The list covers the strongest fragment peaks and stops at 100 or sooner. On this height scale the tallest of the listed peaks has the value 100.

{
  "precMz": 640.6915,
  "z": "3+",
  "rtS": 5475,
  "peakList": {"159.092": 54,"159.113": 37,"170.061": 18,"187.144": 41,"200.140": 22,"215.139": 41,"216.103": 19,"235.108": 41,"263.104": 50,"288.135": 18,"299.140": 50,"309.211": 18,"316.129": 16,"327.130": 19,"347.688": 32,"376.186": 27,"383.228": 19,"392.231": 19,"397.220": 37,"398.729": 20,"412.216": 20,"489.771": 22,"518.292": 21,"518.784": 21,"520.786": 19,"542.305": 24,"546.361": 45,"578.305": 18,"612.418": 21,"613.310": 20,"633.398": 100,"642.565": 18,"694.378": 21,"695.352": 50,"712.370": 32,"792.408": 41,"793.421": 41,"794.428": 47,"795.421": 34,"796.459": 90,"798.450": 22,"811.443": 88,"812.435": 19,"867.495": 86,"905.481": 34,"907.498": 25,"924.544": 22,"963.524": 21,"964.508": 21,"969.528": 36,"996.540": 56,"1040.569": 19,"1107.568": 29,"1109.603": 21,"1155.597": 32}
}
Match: QLYHLGVIEAYSGLTKK
Conf.: strong, 90%
Formula: C89H142N22O25; Explained intensity: 56%; Bond coverage: 7 of 16; From protein: ATP-dependent RNA helicase A (Dhx9, O70133)
Peak assignments:
- y5, 546.361
- y6 +S, 633.398
- y7 +Y, 796.459
- y7^2, 398.729
- y8 +A, 867.495
- y9 +E, 996.540
- y10 +I, 1109.603
- b6, 712.370
- b7 +V, 811.443
- b8 +I, 924.544
- y9-18^2, 489.771
- b6-18, 694.378
- b6-17, 695.352
- b6-18^2, 347.688
- b7-18, 793.421
- b7-17, 794.428
- b7-18^2, 397.220
- b8-17, 907.498
- b9-18^2, 518.292
- b9-17^2, 518.784
- b10-17, 1107.568
- internal LT-28, 187.144
- internal LT, 215.139
- internal AY, 235.108

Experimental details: The sample was sourced from Mus musculus. The digestion used trypsin. Instrument used: Orbitrap Exploris 480. Fragmentation used: HCD.